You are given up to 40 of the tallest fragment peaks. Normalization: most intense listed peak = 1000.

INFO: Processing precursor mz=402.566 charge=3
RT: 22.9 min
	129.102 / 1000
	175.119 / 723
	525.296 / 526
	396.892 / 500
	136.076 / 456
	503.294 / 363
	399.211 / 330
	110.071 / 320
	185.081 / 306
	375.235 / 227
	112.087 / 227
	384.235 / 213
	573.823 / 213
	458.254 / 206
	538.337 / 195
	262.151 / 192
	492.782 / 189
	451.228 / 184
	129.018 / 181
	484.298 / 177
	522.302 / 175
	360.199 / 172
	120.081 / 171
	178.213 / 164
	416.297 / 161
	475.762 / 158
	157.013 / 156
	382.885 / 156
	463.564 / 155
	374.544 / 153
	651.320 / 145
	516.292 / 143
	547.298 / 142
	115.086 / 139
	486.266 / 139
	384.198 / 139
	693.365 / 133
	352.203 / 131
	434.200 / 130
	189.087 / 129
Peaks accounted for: y1 +R 175.119; y2 +S 262.151; y3 +I 375.235; y4 +Q 503.294; y7^2 +QYR 475.762; y8^2 +V 525.296; b3 +RVQ 384.235; b4 +Y 547.298; b5^2 +R 352.203; b8^2 +QIS 516.292; y4-NH3 486.266; b2-NH3^2 120.081; precursor-NH3^3 396.892; imm. R-NH3 112.087; imm. Y 136.076
Proposed peptide: RVQYRQISR, 99%
PTMs: none; Formula: C51H88N20O14; Theoretical neutral mass: 1204.6789 Da; Share of listed intensity explained: 44%; Backbone bonds with an ion: 8 of 8; From protein: Rab proteins geranylgeranyltransferase component A 1 (CHM, P24386); Position in protein: 446-454; Protein's organism: Homo sapiens; Neutral mass: 1204.676 Da

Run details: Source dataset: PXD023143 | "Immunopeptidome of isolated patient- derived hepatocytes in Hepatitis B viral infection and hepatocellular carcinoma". Sample organism: Homo sapiens. Experimental condition: extract: HLA-I bound peptides (immunoprecipitation). Was there a digestion step? No, the peptides were measured without protease treatment. The spectra come from Orbitrap Fusion Lumos, and fragmentation was by HCD.